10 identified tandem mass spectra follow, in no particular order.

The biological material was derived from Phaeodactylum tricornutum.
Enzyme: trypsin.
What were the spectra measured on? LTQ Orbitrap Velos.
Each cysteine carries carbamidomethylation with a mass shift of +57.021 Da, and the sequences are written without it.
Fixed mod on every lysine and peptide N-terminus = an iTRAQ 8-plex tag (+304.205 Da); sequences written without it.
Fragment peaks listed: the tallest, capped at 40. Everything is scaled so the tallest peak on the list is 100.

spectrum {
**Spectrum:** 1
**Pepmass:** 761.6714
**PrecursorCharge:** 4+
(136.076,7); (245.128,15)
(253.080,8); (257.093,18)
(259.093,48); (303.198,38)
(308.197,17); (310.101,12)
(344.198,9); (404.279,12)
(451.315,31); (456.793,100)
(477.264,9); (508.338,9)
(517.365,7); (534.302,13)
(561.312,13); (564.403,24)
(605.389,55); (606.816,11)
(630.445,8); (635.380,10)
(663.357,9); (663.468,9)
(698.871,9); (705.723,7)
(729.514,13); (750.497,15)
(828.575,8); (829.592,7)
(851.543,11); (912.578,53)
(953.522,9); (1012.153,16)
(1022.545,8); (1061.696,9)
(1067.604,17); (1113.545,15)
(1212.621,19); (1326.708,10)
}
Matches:
* VLSYDACVLATGSFPFVPPIPGK | 90%
Elemental formula: C129[13C]14H223N31[15N]2O37S | Bond coverage: 9 of 22 | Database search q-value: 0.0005 | Organism: Phaeodactylum tricornutum | Precursor neutral mass: 3042.656 Da
Peak identities: 451.315 y1; 508.338 y2; 605.389 y3; 303.198 y3++; 912.578 y6; 456.793 y6++; 404.279 b1; 517.365 b2; 953.522 b6; 1113.545 b7; 1212.621 b8; 245.128 int(FP); 308.197 int(PPI); 344.198 int(PFV); 136.076 Imm-Y

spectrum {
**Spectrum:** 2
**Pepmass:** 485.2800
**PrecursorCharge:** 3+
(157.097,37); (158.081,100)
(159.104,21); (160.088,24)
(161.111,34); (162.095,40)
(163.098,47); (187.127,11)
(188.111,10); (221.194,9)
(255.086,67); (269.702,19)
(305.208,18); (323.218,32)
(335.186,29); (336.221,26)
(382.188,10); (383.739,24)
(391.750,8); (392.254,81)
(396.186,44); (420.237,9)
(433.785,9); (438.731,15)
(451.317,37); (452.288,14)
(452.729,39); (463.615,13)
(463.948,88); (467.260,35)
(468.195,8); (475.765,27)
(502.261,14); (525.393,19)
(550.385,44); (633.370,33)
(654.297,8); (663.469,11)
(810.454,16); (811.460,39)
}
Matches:
* DSM[Oxidation]HLVK | 99%
Elemental formula: C49[13C]14H108N16[15N]2O18S | Bond coverage: 4 of 6 | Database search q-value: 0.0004 | Organism: Phaeodactylum tricornutum | Precursor neutral mass: 1452.818 Da
Peak identities: 451.317 y1; 550.385 y2; 663.469 y3; 420.237 b1; 396.186 b4++; 452.729 b5++; 502.261 b6++; 392.254 y4-NH3++; 463.948 precursor-CH4SO+++

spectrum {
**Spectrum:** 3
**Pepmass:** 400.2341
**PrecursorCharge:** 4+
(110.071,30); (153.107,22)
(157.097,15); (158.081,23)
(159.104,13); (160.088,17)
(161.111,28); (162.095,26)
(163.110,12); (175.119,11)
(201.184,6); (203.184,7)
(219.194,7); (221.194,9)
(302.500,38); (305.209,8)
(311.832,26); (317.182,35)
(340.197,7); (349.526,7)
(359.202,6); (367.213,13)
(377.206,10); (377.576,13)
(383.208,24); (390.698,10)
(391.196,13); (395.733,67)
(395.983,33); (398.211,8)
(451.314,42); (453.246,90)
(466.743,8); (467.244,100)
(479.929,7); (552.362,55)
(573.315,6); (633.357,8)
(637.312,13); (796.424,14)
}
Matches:
* RGDYHLTK | 95%
Elemental formula: C57[13C]14H116N20[15N]2O19 | Bond coverage: 5 of 7 | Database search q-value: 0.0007 | Organism: Phaeodactylum tricornutum | Precursor neutral mass: 1596.907 Da
Peak identities: 451.314 y1; 552.362 y2; 633.357 b3; 317.182 b3++; 796.424 b4; 467.244 b5++; 311.832 b5+++; 349.526 b6+++; 383.208 b7+++; 395.733 precursor-H2O++++; 395.983 precursor-NH3++++; 110.071 Imm-H; 305.209 cleaved tag

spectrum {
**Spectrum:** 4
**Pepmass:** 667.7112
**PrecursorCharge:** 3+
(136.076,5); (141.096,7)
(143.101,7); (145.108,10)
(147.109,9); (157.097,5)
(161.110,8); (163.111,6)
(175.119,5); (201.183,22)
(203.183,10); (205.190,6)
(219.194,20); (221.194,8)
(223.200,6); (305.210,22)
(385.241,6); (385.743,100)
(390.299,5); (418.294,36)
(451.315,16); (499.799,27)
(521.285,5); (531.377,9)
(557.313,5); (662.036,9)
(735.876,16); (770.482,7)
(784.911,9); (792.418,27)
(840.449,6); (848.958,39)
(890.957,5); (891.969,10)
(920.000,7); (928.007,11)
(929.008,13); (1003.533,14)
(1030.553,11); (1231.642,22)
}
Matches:
* ILNNEDIDYRK | 99%
Elemental formula: C74[13C]14H145N23[15N]2O27 | Bond coverage: 6 of 10 | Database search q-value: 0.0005 | Organism: Phaeodactylum tricornutum | Precursor neutral mass: 2000.112 Da
Peak identities: 451.315 y1; 770.482 y3; 385.743 y3++; 499.799 y5++; 557.313 y6++; 735.876 y9++; 792.418 y10++; 418.294 b1; 531.377 b2; 1003.533 b6; 1231.642 b8; 390.299 a1; 662.036 precursor-NH3+++; 136.076 Imm-Y; 305.210 cleaved tag

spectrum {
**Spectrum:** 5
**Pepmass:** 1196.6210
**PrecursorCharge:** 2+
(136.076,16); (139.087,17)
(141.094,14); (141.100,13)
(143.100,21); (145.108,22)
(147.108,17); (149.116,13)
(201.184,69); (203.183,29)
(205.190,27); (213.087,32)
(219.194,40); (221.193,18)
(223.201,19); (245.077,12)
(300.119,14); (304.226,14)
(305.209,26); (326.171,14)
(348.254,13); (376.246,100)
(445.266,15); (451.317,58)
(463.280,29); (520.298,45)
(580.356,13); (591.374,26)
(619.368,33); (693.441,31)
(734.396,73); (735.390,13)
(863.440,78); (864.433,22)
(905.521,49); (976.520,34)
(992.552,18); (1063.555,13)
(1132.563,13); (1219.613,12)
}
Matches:
* ASGVDELSSSYSPDLEK | 99%
Elemental formula: C89[13C]14H166N24[15N]2O38 | Bond coverage: 13 of 16 | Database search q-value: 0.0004 | Organism: Phaeodactylum tricornutum | Precursor neutral mass: 2391.227 Da
Peak identities: 451.317 y1; 580.356 y2; 693.441 y3; 905.521 y5; 992.552 y6; 376.246 b1; 463.280 b2; 520.298 b3; 619.368 b4; 734.396 b5; 863.440 b6; 976.520 b7; 1063.555 b8; 445.266 b2-H2O; 1132.563 b9-H2O; 1219.613 b10-H2O; 348.254 a1; 591.374 a4; 213.087 int(PD); 245.077 int(DE); 300.119 int(SPD); 326.171 int(PDL); 136.076 Imm-Y; 305.209 cleaved tag

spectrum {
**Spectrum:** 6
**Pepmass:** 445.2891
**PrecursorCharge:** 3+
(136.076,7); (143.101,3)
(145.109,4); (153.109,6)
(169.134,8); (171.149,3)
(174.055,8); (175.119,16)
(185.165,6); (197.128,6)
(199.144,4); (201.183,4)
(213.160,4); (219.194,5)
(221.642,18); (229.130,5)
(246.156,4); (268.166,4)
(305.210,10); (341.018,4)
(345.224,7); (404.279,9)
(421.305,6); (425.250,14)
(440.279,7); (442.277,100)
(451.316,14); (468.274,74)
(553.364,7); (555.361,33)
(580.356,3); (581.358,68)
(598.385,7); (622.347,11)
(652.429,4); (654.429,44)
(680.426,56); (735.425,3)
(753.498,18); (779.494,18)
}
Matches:
* YIVVLPVAR | 99%
Elemental formula: C57[13C]7H108N15[15N]O14 | Bond coverage: 8 of 8 | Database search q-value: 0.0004 | Organism: Phaeodactylum tricornutum | Precursor neutral mass: 1332.845 Da
Peak identities: 175.119 y1; 246.156 y2; 345.224 y3; 442.277 y4; 221.642 y4++; 555.361 y5; 654.429 y6; 753.498 y7; 468.274 b1; 581.358 b2; 680.426 b3; 779.494 b4; 229.130 y2-NH3; 425.250 y4-NH3; 440.279 a1; 553.364 a2; 652.429 a3; 169.134 int(PV-CO); 171.149 int(VV-CO); 185.165 int(IV-CO); 197.128 int(PV); 199.144 int(VV); 213.160 int(IV); 268.166 int(PVA); 136.076 Imm-Y; 305.210 cleaved tag

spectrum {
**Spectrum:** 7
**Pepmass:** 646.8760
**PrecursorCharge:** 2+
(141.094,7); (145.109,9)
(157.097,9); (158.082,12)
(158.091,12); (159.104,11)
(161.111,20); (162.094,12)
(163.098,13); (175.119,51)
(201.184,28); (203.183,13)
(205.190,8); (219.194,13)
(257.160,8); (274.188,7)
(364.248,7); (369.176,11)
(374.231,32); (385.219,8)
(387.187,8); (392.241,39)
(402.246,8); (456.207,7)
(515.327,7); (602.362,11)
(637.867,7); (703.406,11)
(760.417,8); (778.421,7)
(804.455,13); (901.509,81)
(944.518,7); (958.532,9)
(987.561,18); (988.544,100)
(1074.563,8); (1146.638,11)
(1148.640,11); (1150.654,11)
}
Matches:
* SPTTSIQVR | 99%
Elemental formula: C48[13C]7H97N16[15N]O18 | Bond coverage: 8 of 8 | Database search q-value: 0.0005 | Organism: Phaeodactylum tricornutum | Precursor neutral mass: 1291.737 Da
Peak identities: 175.119 y1; 274.188 y2; 402.246 y3; 515.327 y4; 602.362 y5; 703.406 y6; 804.455 y7; 901.509 y8; 392.241 b1; 778.421 b5; 158.091 y1-NH3; 257.160 y2-NH3; 385.219 y3-NH3; 760.417 b5-H2O; 364.248 a1; 637.867 precursor-H2O++; 387.187 int(PTTS)

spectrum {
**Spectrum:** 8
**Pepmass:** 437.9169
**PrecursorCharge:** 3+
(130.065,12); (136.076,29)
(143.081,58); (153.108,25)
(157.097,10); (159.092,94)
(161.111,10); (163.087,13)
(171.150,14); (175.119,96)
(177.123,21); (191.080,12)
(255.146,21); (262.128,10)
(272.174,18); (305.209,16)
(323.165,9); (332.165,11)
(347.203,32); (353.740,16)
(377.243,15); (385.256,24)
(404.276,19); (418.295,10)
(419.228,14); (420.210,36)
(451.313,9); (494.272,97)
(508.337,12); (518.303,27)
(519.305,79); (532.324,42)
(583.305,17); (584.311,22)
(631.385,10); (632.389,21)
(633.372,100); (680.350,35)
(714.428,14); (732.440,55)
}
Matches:
* VDLWFATR | 99%
Elemental formula: C55[13C]7H94N15[15N]O15 | Bond coverage: 6 of 7 | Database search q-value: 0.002 | Organism: Phaeodactylum tricornutum | Precursor neutral mass: 1310.729 Da
Peak identities: 175.119 y1; 347.203 y3; 494.272 y4; 680.350 y5; 404.276 b1; 519.305 b2; 632.389 b3; 332.165 y5-NH3++; 159.092 Imm-W

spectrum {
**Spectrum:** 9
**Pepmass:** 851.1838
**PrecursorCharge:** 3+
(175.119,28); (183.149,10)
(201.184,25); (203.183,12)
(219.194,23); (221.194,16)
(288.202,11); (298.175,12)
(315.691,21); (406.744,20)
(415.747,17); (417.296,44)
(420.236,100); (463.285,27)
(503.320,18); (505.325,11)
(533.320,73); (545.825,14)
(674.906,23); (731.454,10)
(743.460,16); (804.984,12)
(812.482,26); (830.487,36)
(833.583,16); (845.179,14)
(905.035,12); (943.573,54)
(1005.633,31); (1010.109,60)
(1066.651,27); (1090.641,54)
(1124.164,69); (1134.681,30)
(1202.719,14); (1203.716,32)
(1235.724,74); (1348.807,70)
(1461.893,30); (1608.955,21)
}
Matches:
* DLPISLFILTEGDKLLR | 99%
Elemental formula: C104[13C]14H199N27[15N]2O32 | Bond coverage: 13 of 16 | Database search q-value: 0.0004 | Organism: Phaeodactylum tricornutum | Precursor neutral mass: 2550.530 Da
Peak identities: 175.119 y1; 288.202 y2; 833.583 y4; 417.296 y4++; 1005.633 y6; 503.320 y6++; 1134.681 y7; 1235.724 y8; 1348.807 y9; 674.906 y9++; 1461.893 y10; 731.454 y10++; 1608.955 y11; 804.984 y11++; 905.035 y13++; 1010.109 y15++; 1066.651 y16++; 420.236 b1; 533.320 b2; 743.460 b4; 830.487 b5; 943.573 b6; 1090.641 b7; 1203.716 b8; 812.482 b5-H2O; 1124.164 b15-NH3++; 505.325 a2; 845.179 precursor-H2O+++; 298.175 int(PIS)

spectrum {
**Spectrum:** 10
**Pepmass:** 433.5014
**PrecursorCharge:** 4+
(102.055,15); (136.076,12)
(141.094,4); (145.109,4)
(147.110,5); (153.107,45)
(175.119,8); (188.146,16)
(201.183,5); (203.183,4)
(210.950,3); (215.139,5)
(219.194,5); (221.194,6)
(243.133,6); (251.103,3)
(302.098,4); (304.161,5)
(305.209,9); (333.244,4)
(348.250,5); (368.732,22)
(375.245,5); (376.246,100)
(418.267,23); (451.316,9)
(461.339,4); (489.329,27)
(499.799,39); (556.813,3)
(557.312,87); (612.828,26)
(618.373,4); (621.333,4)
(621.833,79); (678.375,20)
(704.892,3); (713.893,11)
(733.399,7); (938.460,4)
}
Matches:
* ALEDYVKER | 99%
Elemental formula: C63[13C]14H127N19[15N]2O23 | Bond coverage: 8 of 8 | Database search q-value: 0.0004 | Organism: Phaeodactylum tricornutum | Precursor neutral mass: 1729.976 Da
Peak identities: 175.119 y1; 304.161 y2; 368.732 y3++; 418.267 y4++; 499.799 y5++; 557.312 y6++; 621.833 y7++; 678.375 y8++; 376.246 b1; 489.329 b2; 618.373 b3; 733.399 b4; 612.828 y7-H2O++; 348.250 a1; 461.339 a2; 215.139 int(LE-CO); 243.133 int(LE); 102.055 Imm-E; 136.076 Imm-Y; 305.209 cleaved tag